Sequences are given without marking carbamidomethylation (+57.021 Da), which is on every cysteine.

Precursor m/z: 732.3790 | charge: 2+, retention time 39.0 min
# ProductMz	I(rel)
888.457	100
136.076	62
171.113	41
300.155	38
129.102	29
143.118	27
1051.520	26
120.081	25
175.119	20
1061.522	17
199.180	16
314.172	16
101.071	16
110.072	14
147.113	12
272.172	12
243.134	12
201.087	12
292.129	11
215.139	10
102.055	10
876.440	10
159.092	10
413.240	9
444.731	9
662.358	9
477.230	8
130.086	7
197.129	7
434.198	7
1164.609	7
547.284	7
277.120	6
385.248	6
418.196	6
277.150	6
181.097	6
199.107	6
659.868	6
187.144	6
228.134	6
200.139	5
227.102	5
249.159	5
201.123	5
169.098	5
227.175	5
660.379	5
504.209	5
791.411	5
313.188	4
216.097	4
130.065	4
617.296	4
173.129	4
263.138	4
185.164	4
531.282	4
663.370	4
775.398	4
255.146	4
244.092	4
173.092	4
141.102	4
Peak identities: 102.055 E immonium | 136.076 Y immonium | 143.118 a2 | 171.113 b2 | 173.092 internal AE-CO | 175.119 y1 | 199.107 internal PE-CO | 200.139 internal NI-CO | 201.087 internal AE | 215.139 internal EL-CO | 227.102 internal PE | 228.134 internal NI | 243.134 internal EL | 255.146 y2-NH3 | 272.172 y2 | 300.155 b3 | 314.172 internal AEL | 413.240 b4 | 444.731 y7++ | 477.230 internal AELY | 504.209 internal PEYN | 617.296 internal PEYNI | 662.358 y5 | 791.411 y6 | 888.457 y7 | 1051.520 y8 | 1164.609 y9
Rank 1: VAELYPEYNIPR
Conf.: almost certain
Molecular formula: C68H102N16O20; Calculated monoisotopic mass: 1462.7456 Da; Mass error: -1.5 ppm; Protein: Cinnamoyl-CoA reductase 1-like (LOC107770552, A0A024AXE8); Measured neutral mass: 1462.743 Da

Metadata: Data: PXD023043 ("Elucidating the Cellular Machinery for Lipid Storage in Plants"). Organism: Nicotiana benthamiana. Leaf lysate GFP-Trap affinity capture, SDS elution, stacking-gel concentration, reduction/alkylation, in-gel trypsin digestion; nanoLC (EASY-nLC 1000, PepMap C18) MS/MS on Q Exactive. Sample conditions: material: leaf GFP affinity capture eluate; extract: GFP-Trap pull-down, in-gel trypsin digest. Protein digestion was performed with trypsin. The experiment used Q Exactive as its mass spectrometer.